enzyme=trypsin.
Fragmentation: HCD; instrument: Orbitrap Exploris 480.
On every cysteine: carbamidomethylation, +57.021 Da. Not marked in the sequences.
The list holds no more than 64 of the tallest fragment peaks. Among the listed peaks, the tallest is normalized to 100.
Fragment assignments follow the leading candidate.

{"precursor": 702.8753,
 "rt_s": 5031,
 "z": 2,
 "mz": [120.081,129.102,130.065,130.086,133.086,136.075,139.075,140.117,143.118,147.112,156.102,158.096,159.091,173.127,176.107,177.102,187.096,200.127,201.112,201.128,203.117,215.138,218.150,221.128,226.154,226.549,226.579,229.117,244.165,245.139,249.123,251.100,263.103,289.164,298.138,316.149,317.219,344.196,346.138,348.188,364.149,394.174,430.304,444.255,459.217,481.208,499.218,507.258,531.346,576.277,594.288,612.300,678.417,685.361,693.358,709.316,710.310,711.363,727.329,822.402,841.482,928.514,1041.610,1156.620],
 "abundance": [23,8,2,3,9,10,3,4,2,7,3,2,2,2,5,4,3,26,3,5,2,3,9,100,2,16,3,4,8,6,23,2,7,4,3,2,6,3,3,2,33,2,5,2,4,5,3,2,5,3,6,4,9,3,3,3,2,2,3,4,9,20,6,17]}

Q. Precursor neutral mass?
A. Taking the proton mass 1.00728 off the m/z and then multiplying by 2 gives 1403.736 Da.

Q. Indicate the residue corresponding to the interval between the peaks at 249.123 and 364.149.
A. The gap amounts to 115.026; the matching residue is aspartate (D) at residue mass 115.027.

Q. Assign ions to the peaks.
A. 147.112 (y1 +K), 218.150 (y2 +A), 317.219 (y3 +V), 430.304 (y4 +L), 531.346 (y5 +T), 678.417 (y6 +F), 841.482 (y7 +Y), 928.514 (y8 +S), 1156.620 (y10 +DL), 249.123 (b2 +TF), 364.149 (b3 +D), 727.329 (b6 +LSY), 129.102 (y1-H2O), 130.086 (y1-NH3), 346.138 (b3-H2O), 709.316 (b6-H2O), 221.128 (a2), 215.138 (internal TL), 229.117 (internal DL), 251.100 (internal SY), 263.103 (internal FD), 298.138 (internal DLS-H2O), 316.149 (internal DLS), 499.218 (internal SYFT), 120.081 (imm(F)), 136.075 (imm(Y))

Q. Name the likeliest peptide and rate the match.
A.
- TFDLSYFTLVAK - 99%

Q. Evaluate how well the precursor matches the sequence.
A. We calculate m/z 702.8741, so the error is +1.7 ppm.

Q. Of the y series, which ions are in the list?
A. y1, y2, y3, y4, y5, y6, y7, y8 and y10.

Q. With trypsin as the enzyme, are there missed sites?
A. No missed sites.